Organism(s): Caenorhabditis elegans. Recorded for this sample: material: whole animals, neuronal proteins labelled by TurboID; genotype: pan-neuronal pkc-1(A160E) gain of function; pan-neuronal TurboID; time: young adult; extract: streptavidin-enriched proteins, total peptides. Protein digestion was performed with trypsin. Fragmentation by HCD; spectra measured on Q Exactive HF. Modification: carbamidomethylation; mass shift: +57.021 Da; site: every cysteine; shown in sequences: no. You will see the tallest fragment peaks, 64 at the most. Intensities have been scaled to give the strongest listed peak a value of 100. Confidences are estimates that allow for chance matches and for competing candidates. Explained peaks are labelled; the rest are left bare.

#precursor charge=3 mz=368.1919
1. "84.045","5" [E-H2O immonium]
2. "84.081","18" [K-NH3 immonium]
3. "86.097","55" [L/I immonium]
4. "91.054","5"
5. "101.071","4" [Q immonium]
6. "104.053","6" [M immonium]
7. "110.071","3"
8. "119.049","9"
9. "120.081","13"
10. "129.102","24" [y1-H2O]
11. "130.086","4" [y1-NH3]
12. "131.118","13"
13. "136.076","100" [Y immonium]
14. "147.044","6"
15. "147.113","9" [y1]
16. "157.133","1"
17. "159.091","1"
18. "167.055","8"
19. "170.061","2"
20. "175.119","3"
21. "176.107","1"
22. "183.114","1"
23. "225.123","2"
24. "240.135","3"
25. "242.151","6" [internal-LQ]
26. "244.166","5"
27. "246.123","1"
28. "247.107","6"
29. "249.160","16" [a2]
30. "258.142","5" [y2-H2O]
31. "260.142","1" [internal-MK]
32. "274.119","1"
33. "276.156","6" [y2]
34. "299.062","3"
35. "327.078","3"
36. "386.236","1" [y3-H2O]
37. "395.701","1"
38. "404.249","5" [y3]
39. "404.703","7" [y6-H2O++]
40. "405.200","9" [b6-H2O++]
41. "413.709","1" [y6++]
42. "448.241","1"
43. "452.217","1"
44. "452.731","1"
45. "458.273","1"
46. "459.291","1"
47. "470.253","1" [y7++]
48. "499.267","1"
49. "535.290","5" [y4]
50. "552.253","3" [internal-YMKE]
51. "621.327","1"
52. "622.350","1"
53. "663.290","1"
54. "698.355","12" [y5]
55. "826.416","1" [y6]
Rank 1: YLQYMKEK [high]
PTMs: none
Formula: C51H79N11O14S
Mass error: +0.9 ppm
Backbone bonds with an ion: 7 of 7
Taxon: Caenorhabditis elegans
Precursor neutral mass: 1101.554 Da